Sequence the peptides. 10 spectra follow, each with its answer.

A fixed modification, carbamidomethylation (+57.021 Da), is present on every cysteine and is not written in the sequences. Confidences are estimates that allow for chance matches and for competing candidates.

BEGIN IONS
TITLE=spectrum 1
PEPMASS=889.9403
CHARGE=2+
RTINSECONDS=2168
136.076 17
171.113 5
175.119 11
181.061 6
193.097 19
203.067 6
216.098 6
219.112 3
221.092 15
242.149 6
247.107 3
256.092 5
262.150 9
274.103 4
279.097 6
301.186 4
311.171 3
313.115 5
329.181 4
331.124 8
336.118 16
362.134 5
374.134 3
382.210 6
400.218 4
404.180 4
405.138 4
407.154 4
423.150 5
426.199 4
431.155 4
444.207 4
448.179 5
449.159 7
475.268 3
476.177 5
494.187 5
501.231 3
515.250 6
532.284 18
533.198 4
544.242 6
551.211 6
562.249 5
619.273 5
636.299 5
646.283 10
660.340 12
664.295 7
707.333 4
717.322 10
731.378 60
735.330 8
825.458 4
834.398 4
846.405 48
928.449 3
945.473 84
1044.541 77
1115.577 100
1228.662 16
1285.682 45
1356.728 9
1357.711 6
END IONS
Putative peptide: GYDSAGLAVVDAQGNVSR (prob. 99%)
Formula: C74H119N23O28; Share of listed intensity explained: 86%
Ions assigned: {"136.076": "imm. Y", "171.113": "int(GL)", "175.119": "y1", "193.097": "a2", "203.067": "int(DS)", "216.098": "int(SAG)", "221.092": "b2", "242.149": "int(AGL)", "256.092": "int(DSA-H2O)", "262.150": "y2", "274.103": "int(DSA)", "279.097": "int(YD)", "329.181": "int(SAGL)", "331.124": "int(DSAG)", "336.118": "b3", "405.138": "b4-H2O", "423.150": "b4", "476.177": "b5-H2O", "494.187": "b5", "532.284": "y5", "533.198": "b6-H2O", "551.211": "b6", "636.299": "a7", "646.283": "b7-H2O", "660.340": "y6", "664.295": "b7", "707.333": "a8", "717.322": "b8-H2O", "731.378": "y7", "735.330": "b8", "834.398": "b9", "846.405": "y8", "928.449": "y9-NH3", "945.473": "y9", "1044.541": "y10", "1115.577": "y11", "1228.662": "y12", "1285.682": "y13", "1356.728": "y14"}

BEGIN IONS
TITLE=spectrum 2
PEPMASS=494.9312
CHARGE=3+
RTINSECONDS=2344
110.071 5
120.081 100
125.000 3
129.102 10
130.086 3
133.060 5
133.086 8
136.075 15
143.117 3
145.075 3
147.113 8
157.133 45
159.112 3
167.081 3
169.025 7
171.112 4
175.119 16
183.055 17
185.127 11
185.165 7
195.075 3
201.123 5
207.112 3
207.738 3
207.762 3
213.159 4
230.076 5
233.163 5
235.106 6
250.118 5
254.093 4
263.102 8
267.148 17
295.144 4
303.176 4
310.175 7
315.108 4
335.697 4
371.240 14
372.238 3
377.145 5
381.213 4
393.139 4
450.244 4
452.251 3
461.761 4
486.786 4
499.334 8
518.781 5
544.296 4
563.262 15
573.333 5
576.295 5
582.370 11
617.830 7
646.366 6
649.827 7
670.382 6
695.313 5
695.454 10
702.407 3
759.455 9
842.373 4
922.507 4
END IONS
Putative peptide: ALFDNYLM[Oxidation]KPVR (prob. 99%)
Formula: C68H107N17O18S; Share of listed intensity explained: 59%
Ions assigned: {"120.081": "imm. F", "136.075": "imm. Y", "157.133": "a2", "175.119": "y1", "185.127": "b2", "230.076": "int(DN)", "235.106": "int(FD-CO)", "263.102": "int(FD)", "371.240": "y3", "377.145": "int(FDN)", "393.139": "int(DNY)", "461.761": "y7 2+", "486.786": "y8-CH4SO 2+", "499.334": "y4", "518.781": "y8 2+", "544.296": "y9-CH4SO 2+", "576.295": "y9 2+", "582.370": "y5-CH4SO", "617.830": "y10-CH4SO 2+", "646.366": "y5", "649.827": "y10 2+", "695.454": "y6-CH4SO", "759.455": "y6", "922.507": "y7"}

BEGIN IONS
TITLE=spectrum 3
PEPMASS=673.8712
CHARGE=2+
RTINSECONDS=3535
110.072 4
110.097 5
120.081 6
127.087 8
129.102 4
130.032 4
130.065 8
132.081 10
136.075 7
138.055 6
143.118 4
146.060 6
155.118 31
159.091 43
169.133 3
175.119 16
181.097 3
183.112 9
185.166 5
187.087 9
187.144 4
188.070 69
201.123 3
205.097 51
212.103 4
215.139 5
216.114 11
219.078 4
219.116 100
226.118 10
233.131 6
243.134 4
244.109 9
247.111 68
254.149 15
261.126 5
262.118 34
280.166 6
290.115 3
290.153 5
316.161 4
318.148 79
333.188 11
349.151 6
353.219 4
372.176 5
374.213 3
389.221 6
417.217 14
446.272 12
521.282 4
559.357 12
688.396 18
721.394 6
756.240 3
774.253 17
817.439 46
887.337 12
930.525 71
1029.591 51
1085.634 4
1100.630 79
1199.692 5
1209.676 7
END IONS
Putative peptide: M[Oxidation]VAVIEELLGTR (prob. 99%)
Formula: C58H103N15O19S; Share of listed intensity explained: 59%
Ions assigned: {"175.119": "y1", "183.112": "b2-CH4SO", "215.139": "int(IE-CO)", "219.116": "a2", "243.134": "int(IE)", "247.111": "b2", "254.149": "b3-CH4SO", "290.153": "a3", "316.161": "y3-NH3", "318.148": "b3", "333.188": "y3", "353.219": "b4-CH4SO", "372.176": "int(IEE)", "389.221": "a4", "417.217": "b4", "446.272": "y4", "559.357": "y5", "688.396": "y6", "817.439": "y7", "930.525": "y8", "1029.591": "y9", "1100.630": "y10", "1199.692": "y11"}

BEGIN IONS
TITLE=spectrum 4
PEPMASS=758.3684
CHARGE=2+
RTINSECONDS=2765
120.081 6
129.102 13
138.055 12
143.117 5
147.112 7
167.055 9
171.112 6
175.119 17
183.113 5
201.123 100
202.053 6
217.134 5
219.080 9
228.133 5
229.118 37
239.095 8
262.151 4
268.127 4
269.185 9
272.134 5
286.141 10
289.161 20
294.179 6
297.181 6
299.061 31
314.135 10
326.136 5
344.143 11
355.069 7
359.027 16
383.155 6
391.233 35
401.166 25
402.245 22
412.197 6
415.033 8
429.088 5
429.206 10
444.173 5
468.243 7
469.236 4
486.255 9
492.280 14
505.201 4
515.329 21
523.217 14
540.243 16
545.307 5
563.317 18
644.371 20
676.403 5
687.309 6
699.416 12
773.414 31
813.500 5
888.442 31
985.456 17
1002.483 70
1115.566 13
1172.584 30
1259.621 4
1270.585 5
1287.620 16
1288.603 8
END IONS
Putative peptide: DLDGLNDEELLNR (prob. 99%)
Formula: C62H102N18O26; Share of listed intensity explained: 59%
Ions assigned: {"143.117": "int(GL-CO)", "171.112": "int(GL)", "175.119": "y1", "201.123": "a2", "228.133": "int(LN)", "229.118": "b2", "272.134": "y2-NH3", "286.141": "int(LDG)", "289.161": "y2", "326.136": "b3-H2O", "344.143": "b3", "383.155": "b4-H2O", "401.166": "b4", "402.245": "y3", "515.329": "y4", "644.371": "y5", "773.414": "y6", "888.442": "y7", "985.456": "y8-NH3", "1002.483": "y8", "1115.566": "y9", "1172.584": "y10", "1270.585": "y11-NH3", "1287.620": "y11"}

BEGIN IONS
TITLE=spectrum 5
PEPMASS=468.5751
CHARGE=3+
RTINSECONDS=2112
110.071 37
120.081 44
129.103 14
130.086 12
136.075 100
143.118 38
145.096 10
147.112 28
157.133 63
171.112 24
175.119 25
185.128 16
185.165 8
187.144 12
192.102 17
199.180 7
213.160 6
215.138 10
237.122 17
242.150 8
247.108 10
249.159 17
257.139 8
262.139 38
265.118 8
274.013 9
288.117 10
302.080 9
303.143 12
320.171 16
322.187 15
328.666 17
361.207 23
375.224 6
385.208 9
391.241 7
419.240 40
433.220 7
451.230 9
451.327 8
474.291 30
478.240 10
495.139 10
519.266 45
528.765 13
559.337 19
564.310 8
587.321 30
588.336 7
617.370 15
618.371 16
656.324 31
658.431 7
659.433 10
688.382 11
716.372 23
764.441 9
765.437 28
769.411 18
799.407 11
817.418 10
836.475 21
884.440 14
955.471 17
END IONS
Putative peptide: ALYTADLHGWTR (prob. 99%)
Formula: C64H94N18O18; Share of listed intensity explained: 36%
Ions assigned: {"110.071": "imm. H", "136.075": "imm. Y", "157.133": "a2", "175.119": "y1", "185.128": "b2", "288.117": "int(TAD)", "328.666": "y5 2+", "385.208": "y6 2+", "478.240": "y8 2+", "519.266": "y4", "528.765": "y9 2+", "656.324": "y5", "769.411": "y6", "884.440": "y7", "955.471": "y8"}

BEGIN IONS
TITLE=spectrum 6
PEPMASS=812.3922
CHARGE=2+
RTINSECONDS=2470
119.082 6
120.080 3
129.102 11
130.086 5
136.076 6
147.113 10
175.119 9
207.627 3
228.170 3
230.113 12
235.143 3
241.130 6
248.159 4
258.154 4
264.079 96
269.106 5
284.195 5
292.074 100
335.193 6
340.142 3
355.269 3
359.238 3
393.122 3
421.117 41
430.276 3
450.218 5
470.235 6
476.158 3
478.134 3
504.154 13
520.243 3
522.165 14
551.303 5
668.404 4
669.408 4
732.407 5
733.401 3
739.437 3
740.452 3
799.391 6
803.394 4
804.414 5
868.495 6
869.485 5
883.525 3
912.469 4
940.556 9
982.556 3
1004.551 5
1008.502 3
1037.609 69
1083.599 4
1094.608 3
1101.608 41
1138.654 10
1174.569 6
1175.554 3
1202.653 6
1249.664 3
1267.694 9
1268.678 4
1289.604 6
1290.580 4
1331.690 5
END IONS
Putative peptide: TRPDLSEIFDDSTK (prob. 90%)
Formula: C69H110N18O27; Share of listed intensity explained: 13%
Ions assigned: {"120.080": "imm. F", "129.102": "y1-H2O", "130.086": "y1-NH3", "147.113": "y1", "241.130": "b2-NH3", "248.159": "y2", "258.154": "b2", "335.193": "y3", "450.218": "y4", "470.235": "b4", "799.391": "b7", "803.394": "p-H2O 2+", "912.469": "b8", "1174.569": "b10", "1289.604": "b11"}

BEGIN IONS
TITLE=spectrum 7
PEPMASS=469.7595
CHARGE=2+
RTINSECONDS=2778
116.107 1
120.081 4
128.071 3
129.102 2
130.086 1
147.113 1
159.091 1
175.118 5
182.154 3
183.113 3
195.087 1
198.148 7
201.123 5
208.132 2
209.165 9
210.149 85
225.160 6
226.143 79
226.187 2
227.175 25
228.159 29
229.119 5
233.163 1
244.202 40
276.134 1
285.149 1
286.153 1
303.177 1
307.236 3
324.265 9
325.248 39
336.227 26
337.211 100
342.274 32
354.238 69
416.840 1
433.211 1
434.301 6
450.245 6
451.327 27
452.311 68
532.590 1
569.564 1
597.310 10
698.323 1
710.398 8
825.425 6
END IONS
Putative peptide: LDIFFQR (prob. 90%)
Formula: C45H67N11O11; Share of listed intensity explained: 7%
Ions assigned: {"120.081": "imm. F", "175.118": "y1", "201.123": "a2", "229.119": "b2", "286.153": "y2-NH3", "303.177": "y2", "450.245": "y3", "597.310": "y4", "710.398": "y5", "825.425": "y6"}

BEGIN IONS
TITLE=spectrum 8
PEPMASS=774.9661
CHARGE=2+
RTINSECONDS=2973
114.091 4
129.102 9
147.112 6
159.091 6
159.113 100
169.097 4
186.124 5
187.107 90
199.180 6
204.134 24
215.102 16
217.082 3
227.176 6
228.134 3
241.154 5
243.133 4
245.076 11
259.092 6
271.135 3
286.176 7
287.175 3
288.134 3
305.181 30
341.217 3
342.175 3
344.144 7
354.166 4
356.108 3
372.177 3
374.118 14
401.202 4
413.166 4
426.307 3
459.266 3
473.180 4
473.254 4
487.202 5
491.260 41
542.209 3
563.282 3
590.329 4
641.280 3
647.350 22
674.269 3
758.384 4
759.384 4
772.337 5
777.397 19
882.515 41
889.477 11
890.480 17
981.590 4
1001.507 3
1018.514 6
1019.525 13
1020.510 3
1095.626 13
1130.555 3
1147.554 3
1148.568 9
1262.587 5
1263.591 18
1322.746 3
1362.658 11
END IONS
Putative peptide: LLAGVNVPVQVGGGIR (prob. 90%)
Formula: C69H121N21O19; Share of listed intensity explained: 11%
Ions assigned: {"199.180": "a2", "227.176": "b2", "459.266": "y5", "882.515": "y9", "981.590": "y10", "1095.626": "y11", "1322.746": "y14"}

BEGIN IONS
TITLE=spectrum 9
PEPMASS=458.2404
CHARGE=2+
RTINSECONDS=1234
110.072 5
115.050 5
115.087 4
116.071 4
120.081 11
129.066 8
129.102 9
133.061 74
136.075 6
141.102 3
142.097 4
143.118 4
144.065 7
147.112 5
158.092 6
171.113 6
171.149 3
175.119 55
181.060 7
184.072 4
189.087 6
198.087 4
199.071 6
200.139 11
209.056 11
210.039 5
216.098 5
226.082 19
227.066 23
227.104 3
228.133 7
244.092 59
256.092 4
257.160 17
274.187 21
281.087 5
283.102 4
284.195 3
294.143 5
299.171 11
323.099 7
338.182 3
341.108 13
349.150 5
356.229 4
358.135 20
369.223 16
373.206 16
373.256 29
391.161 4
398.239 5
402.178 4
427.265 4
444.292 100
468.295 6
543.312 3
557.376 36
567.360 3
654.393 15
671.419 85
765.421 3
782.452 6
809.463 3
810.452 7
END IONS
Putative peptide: EGGGFVPPR (prob. 85%)
Formula: C41H62N12O12; Share of listed intensity explained: 21%
Ions assigned: {"120.081": "imm. F", "158.092": "y1-NH3", "175.119": "y1", "216.098": "a3", "226.082": "b3-H2O", "244.092": "b3", "283.102": "b4-H2O", "369.223": "y3", "468.295": "y4"}

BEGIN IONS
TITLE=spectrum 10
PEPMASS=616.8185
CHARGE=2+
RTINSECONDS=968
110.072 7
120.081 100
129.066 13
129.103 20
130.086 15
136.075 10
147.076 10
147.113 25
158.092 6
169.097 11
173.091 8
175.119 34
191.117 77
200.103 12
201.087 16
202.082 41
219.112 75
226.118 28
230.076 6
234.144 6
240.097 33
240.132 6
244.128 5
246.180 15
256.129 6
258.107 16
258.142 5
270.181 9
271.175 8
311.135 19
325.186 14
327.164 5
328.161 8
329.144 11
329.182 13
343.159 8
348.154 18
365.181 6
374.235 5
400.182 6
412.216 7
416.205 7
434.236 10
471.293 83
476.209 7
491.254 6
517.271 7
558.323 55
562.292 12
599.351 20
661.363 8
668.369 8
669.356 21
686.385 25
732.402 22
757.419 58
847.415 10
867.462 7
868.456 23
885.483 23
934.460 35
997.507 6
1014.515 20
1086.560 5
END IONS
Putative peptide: FAEQAQSPQVK (prob. 99%)
Formula: C54H85N15O18; Share of listed intensity explained: 71%
Ions assigned: {"120.081": "imm. F", "129.103": "y1-H2O", "130.086": "y1-NH3", "147.113": "y1", "173.091": "int(AE-CO)", "191.117": "a2", "200.103": "int(QA)", "201.087": "int(AE)", "219.112": "b2", "226.118": "int(PQ)", "240.097": "int(EQ-H2O)", "246.180": "y2", "258.107": "int(EQ)", "311.135": "int(AEQ-H2O)", "325.186": "int(PQV)", "328.161": "int(QAQ)", "329.144": "int(AEQ)", "348.154": "b3", "374.235": "y3", "400.182": "int(AEQA)", "412.216": "int(SPQV)", "434.236": "y8-H2O 2+", "471.293": "y4", "476.209": "b4", "558.323": "y5", "668.369": "y6-H2O", "669.356": "y6-NH3", "686.385": "y6", "757.419": "y7", "867.462": "y8-H2O", "868.456": "y8-NH3", "885.483": "y8", "997.507": "y9-NH3", "1014.515": "y9"}

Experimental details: The proteins had been digested by trypsin. The instrument in this experiment was Q Exactive; ions were fragmented by HCD.